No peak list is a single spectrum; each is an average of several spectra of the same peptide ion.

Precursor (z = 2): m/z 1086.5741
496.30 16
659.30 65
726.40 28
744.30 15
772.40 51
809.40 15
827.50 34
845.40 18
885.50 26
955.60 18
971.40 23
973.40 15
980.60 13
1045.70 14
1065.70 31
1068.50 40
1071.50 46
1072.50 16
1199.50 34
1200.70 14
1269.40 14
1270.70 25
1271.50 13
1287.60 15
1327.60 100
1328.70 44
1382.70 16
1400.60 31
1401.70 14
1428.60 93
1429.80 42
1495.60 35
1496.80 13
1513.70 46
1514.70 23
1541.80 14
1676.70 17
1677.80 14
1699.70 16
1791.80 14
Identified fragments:
y4 496.30
y5 +Y 659.30
y6 +I 772.40
y7 +L 885.50
y8 +W 1071.50
y9 +Q 1199.50
y10 +A 1270.70
y11 +G 1327.60
y12 +T 1428.60
y13 +L 1541.80
y15 +GT 1699.70
y17 2+ +M(+15.99)I 980.60
b7 744.30
b8 +T 845.40
b10 +GA 973.40
b12 +QW 1287.60
b13 +L 1400.60
b14 +I 1513.70
b15 +Y 1676.70
b16 +D 1791.80
y17-H2O 2+ 971.40
b7-H2O 726.40
b8-H2O 827.50
b10-H2O 955.60
b12-H2O 1269.40
b13-H2O 1382.70
y8 isotope 1072.50
y9 isotope 1200.70
y10 isotope 1271.50
y11 isotope 1328.70
b13 isotope 1401.70
b14 isotope 1514.70
b15 isotope 1677.80
Top candidate: IVM(+15.99)IGTLTGAQWLIYDSFK
Estimated confidence: very high
PTMs: oxidation on M3
Elemental formula: C102H158N22O28S
Theoretical neutral mass: 2171.1337 Da
Explained intensity: 83%
Protein match: Probable mitochondrial phosphate carrier protein (SPBC1703.13c, Q9P7V8)
Position in protein: 283-301

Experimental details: Taxonomy: Schizosaccharomyces pombe. Fragmentation was done with CID. Fragment tolerance: 0.5 m/z.